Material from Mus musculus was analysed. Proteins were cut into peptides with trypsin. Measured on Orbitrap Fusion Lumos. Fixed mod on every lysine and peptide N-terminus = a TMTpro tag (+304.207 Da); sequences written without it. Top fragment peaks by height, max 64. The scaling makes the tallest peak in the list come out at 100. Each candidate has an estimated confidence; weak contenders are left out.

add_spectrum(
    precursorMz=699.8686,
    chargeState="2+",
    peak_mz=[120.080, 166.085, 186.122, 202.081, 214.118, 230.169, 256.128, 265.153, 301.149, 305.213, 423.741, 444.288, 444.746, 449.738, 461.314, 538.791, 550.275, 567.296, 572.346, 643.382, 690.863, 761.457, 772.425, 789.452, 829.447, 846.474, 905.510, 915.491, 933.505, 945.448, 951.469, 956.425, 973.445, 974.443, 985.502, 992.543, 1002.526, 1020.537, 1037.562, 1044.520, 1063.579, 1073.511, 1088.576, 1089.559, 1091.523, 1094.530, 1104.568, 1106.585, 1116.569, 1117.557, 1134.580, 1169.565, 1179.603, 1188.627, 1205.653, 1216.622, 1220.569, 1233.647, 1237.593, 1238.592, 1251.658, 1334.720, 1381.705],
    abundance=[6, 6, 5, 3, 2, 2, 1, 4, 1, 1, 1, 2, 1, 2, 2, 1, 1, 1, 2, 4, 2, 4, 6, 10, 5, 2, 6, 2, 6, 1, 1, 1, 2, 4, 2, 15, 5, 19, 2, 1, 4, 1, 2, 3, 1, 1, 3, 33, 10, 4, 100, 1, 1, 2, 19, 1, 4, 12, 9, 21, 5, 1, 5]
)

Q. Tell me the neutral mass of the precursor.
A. The value is 1397.723 Da, the product of (m/z − 1.00728) and 2.

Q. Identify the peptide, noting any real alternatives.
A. RAGAEGSSNVF, probability 0.99

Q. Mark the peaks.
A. 166.085 y1 | 265.153 y2 | 461.314 b1 | 789.452 b5 | 846.474 b6 | 423.741 b6^2 | 933.505 b7 | 1020.537 b8 | 1134.580 b9 | 1233.647 b10 | 572.346 b3-NH3 | 643.382 b4-NH3 | 772.425 b5-NH3 | 829.447 b6-NH3 | 915.491 b7-H2O | 1002.526 b8-H2O | 1116.569 b9-H2O | 1117.557 b9-NH3 | 1216.622 b10-NH3 | 761.457 a5 | 905.510 a7 | 992.543 a8 | 1106.585 a9 | 1205.653 a10 | 690.863 prec-H2O^2 | 186.122 int(NV-CO) | 202.081 int(SN) | 214.118 int(NV) | 301.149 int(SNV) | 120.080 Imm-F | 305.213 tag ion

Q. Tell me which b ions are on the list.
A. b1, b5, b6, b7, b8, b9 and b10.